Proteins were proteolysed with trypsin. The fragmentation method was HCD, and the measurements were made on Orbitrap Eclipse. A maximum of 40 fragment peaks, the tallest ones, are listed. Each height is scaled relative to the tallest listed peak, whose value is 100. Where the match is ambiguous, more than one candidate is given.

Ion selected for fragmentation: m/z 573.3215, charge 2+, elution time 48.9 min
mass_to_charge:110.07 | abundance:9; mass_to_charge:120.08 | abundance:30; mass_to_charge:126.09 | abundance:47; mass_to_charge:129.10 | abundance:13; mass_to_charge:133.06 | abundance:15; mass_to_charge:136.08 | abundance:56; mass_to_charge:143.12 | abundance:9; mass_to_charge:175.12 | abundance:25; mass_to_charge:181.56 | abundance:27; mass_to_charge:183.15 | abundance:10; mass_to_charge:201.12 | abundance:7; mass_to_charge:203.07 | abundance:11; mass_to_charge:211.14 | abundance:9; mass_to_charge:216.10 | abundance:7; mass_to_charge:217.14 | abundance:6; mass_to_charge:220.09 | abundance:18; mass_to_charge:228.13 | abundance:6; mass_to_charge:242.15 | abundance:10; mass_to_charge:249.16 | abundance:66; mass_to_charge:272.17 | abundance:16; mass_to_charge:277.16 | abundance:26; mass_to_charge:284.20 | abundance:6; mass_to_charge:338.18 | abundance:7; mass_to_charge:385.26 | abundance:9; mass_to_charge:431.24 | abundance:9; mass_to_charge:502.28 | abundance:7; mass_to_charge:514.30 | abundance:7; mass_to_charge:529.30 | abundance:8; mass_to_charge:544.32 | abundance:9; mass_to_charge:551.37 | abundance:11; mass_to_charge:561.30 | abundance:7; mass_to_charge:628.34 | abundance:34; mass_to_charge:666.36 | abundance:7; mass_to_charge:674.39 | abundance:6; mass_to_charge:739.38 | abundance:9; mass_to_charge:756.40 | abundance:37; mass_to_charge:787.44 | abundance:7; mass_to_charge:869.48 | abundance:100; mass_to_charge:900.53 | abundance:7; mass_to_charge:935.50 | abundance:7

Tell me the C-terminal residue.
Arginine, R.

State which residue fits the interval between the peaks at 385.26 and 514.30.
The two peaks differ by 129.04; this matches glutamate (E), residue mass 129.04.

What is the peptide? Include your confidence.
YILQNELPR [99%]

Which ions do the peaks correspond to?
y1	175.12
y2	272.17
y3	385.26
y4	514.30
y5	628.34
y6	756.40
y7	869.48
b2	277.16
y6-NH3	739.38
a2	249.16
LP-CO internal	183.15
LP internal	211.14
LQ internal	242.15
imm Y	136.08

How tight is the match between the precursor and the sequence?
Theory gives m/z 573.3193; the error is then +3.8 ppm.

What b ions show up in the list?
b2.

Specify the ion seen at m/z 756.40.
It is y6 at m/z 756.40: the last 6 residues (QNELPR), charge 1+.

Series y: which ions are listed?
y1, y2, y3, y4, y5, y6 and y7.